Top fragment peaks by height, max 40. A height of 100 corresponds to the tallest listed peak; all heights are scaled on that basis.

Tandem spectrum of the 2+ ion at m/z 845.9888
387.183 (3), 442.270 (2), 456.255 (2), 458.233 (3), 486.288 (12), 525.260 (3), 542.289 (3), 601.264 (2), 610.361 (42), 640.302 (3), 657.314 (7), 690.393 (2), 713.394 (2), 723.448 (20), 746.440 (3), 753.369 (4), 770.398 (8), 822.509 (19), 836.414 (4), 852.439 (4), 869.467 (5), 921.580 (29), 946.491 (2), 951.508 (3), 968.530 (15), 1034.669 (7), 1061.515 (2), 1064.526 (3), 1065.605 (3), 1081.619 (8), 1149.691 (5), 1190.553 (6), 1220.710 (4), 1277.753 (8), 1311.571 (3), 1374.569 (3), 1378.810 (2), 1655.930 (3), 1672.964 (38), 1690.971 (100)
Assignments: {"y4": 442.270, "b6-NH3": 525.260, "b6": 542.289, "y6": 610.361, "b7": 657.314, "y7": 723.448, "y15^2": 746.440, "b8-NH3": 753.369, "b8": 770.398, "y8": 822.509, "b9-NH3": 852.439, "b9": 869.467, "y9": 921.580, "b10-NH3": 951.508, "b10": 968.530, "y10": 1034.669, "b11": 1081.619, "y11": 1149.691, "y12": 1220.710, "y13": 1277.753, "y14": 1378.810, "prec": 1690.971}
Proposed sequence: QALTGADIVVIPAGIPR, probability 0.99
Mass error: -8.7 ppm | Share of listed intensity explained: 76% | Organism: Periconia digitata | Residues the ladder does not order: Q1-A2, P12-A13, G14-R17
Likely also present: GLDTIEDDMTIPLEK/2 at m/z 845.40, with b4 387.183, y4 486.288, y9 1061.515, y10 1190.553

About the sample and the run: Biological source: Periconia digitata. Experimental condition: strain: Y3 (CNCM I-4278); material: mycelium. The proteins underwent trypsin digestion. Recorded on timsTOF Pro.